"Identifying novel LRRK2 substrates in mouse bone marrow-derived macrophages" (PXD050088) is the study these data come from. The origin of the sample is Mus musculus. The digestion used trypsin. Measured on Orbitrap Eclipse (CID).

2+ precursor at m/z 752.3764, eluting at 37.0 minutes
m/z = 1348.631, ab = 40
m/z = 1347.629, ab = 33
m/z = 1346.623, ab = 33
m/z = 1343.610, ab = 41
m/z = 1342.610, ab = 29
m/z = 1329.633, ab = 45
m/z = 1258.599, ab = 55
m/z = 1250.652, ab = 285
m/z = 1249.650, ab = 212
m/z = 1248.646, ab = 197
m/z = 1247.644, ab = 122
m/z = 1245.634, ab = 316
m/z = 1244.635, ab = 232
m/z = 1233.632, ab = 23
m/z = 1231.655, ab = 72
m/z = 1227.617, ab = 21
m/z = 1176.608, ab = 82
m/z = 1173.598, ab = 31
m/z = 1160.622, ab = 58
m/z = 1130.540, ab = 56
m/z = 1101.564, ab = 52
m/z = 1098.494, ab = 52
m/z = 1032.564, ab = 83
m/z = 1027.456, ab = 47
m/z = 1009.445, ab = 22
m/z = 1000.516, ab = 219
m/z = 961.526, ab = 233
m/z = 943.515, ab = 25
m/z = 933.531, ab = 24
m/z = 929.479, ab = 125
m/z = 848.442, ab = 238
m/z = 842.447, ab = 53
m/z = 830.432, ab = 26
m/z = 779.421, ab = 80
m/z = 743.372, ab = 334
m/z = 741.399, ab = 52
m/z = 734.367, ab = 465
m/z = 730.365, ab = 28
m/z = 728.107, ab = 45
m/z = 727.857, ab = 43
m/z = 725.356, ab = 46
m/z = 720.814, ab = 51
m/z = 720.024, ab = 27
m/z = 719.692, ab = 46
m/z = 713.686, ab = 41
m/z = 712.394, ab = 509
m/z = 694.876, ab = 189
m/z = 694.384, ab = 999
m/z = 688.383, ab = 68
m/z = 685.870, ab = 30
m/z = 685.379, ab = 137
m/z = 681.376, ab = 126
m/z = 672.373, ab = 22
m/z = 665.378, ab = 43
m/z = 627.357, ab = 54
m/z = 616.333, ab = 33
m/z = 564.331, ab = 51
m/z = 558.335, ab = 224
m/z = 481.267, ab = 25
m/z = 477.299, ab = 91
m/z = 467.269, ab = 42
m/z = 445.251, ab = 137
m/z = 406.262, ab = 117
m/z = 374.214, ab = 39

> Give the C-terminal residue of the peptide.
Arginine, written R.

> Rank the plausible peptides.
[TMTpro]-TASTNS[Phospho]IAQAR
Posterior probability: 0.99
Next best: none found

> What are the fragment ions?
374.214 -> y3 | 445.251 -> y4 | 558.335 -> y5 | 1027.456 -> y9 | 1098.494 -> y10 | 406.262 -> b1 | 477.299 -> b2 | 564.331 -> b3 | 665.378 -> b4 | 779.421 -> b5 | 1130.540 -> b8 | 1258.599 -> b9 | 1329.633 -> b10 | 627.357 -> y6-H3PO4 | 741.399 -> y7-H3PO4 | 842.447 -> y8-H3PO4 | 929.479 -> y9-H3PO4 | 1009.445 -> y9-H2O | 1000.516 -> y10-H3PO4 | 848.442 -> b6-H3PO4 | 961.526 -> b7-H3PO4 | 1032.564 -> b8-H3PO4 | 1160.622 -> b9-H3PO4 | 1231.655 -> b10-H3PO4 | 743.372 -> p-H2O^2

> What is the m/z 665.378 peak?
At m/z 665.378: b4, corresponding to the first 4 residues (TAST), charge 1+.

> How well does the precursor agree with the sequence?
-2.1 ppm, based on a calculated m/z of 752.3780.

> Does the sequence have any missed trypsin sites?
No missed sites.

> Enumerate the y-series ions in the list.
y3, y4, y5, y9 and y10.